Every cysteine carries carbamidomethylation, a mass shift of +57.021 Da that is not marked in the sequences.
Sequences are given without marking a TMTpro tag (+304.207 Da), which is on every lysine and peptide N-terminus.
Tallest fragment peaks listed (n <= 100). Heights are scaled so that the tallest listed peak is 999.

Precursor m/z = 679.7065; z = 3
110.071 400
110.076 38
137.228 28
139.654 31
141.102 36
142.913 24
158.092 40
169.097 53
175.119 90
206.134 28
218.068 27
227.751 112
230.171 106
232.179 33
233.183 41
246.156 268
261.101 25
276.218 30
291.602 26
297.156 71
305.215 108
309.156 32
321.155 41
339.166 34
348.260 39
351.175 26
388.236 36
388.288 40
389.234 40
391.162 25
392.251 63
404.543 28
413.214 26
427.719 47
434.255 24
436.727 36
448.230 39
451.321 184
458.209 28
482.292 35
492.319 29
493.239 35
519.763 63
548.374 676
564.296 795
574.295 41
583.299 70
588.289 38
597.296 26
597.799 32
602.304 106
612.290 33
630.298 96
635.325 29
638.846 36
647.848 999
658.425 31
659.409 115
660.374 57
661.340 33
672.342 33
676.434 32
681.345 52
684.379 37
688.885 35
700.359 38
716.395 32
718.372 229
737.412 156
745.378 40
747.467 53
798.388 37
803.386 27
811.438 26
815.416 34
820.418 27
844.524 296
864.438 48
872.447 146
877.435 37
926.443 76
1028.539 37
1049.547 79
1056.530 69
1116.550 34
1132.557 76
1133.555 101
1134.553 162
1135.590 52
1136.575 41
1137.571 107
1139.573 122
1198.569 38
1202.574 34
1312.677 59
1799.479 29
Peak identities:
immonium H 110.071
internal-PA-CO 141.102
internal-PA 169.097
internal-PAQ 297.156
whole tag 305.215
internal-PGPG 309.156
internal-PGPS 339.166
b1 392.251
y1 451.321
internal-PGPGPS 493.239
y2 548.374
b3 564.296
b10-H2O^2 588.289
b10^2 597.296
b10^2+i 597.799
y3-H2O 658.425
y3-NH3 659.409
y10^2 660.374
b12-H2O^2 672.342
y3 676.434
b12^2 681.345
y11^2 688.885
b5-H2O 700.359
b5 718.372
y12^2 737.412
b13^2 745.378
y4 747.467
b6 815.416
y5 844.524
b7 872.447
a9 1028.539
b9 1056.530
Interpretation: SGDPGPGPSHPAQPK (prob. 99%)
PTMs: only the fixed ones; Calculated mass: 2036.0936 Da; Error: +2.0 ppm; Share of listed intensity explained: 49%; Cleavages seen: 12 of 14; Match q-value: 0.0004; Protein: Proline and serine-rich protein 2 (PROSER2, Q86WR7); Location: 235-249; Protein's organism: Homo sapiens; Neutral mass: 2036.098 Da

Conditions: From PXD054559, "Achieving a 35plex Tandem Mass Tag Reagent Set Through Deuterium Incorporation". The sample material stems from Homo sapiens. Sample conditions: material: cells. The protease here was trypsin. Frag. method: HCD.